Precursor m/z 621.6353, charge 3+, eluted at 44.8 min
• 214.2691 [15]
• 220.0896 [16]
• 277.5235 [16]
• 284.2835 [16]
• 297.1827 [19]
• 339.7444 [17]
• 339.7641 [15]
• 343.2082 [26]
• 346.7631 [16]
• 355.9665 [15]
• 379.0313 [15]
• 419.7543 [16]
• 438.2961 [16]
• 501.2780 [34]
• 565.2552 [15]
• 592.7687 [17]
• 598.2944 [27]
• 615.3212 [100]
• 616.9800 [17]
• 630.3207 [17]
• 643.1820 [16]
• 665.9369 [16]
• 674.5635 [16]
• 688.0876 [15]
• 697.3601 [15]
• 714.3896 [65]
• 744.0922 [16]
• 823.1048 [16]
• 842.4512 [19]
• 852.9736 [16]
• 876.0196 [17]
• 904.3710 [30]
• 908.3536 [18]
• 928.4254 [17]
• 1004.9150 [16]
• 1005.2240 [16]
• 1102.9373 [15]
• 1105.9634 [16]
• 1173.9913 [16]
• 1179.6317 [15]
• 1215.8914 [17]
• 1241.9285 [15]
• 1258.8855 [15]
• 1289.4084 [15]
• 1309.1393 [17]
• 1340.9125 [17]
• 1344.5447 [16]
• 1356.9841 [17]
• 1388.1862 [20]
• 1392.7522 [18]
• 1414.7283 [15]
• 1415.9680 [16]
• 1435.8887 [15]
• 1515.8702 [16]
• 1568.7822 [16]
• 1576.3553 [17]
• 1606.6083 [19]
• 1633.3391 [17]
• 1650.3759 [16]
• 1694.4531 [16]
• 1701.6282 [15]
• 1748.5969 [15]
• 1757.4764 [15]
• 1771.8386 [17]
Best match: ISDAM(+15.99)ETGTVQVNSAPAR
How sure: 90%
Formula: C75H127N23O30S
Calculated mass: 1861.8840 Da
Explained intensity: 26%
Taxon: Chlamydomonas reinhardtii
Measured neutral mass: 1861.884 Da
Residues the ladder does not order: I1-V10, S14-A15, P16-R18
Fragment assignments: 343.2082: y3 | 501.2780: y5 | 598.2944: y6-NH3 | 615.3212: y6 | 697.3601: y7-NH3 | 714.3896: y7 | 842.4512: y8 | 904.3710: b9-H2O

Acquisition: The specimen is from Chlamydomonas reinhardtii. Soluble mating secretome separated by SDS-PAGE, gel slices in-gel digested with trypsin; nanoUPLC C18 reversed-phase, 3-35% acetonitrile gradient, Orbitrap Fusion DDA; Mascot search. Sample conditions: material: soluble secretome of mating gametes; extract: SDS-PAGE gel slice, tryptic digest. Peptides were produced with trypsin as the protease. Run on Orbitrap Fusion.